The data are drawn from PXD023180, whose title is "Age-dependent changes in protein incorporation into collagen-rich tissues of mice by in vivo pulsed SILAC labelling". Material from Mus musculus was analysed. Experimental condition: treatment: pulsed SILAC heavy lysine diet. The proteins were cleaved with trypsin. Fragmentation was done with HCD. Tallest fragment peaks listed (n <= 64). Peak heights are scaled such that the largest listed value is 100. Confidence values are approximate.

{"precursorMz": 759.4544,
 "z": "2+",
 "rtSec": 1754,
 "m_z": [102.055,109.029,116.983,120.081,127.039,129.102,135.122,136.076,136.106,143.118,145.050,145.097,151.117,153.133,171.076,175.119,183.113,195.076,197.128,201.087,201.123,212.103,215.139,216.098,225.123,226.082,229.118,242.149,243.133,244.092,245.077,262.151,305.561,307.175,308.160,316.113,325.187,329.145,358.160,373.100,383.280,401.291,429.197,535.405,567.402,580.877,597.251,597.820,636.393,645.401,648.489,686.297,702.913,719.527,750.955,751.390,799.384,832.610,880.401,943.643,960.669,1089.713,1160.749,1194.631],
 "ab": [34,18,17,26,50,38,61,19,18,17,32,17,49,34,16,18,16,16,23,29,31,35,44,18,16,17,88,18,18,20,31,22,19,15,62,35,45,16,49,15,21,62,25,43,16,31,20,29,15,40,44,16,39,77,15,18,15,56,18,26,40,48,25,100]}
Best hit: LDEAEQLALK[+6.0201]GGK[+6.0201]K[+6.0201]
Match confidence: weak
Runners-up: LDEAEQIALK[+6.0201]GGK[+6.0201]K[+6.0201] - weak
These differ only by I and L, which have the same mass.
Peaks accounted for under the best match:
b2	229.118
y7	719.527
y4	401.291
y1-H2O	135.122
y8	832.610
b3	358.160
y10	1089.713
y6	648.489
y5	535.405
y12++	645.401
y9	960.669
y13++	702.913
internal-DEA	316.113
imm. E	102.055
y1	153.133
a2	201.123
internal-DE	245.077
y11++	580.877
internal-EA	201.087
y9-NH3	943.643
b4	429.197
y11	1160.749
y4-H2O	383.280
y1-NH3	136.106
internal-QL	242.149
internal-AEQ	329.145
b6	686.297
y12-H2O++	636.393
b7	799.384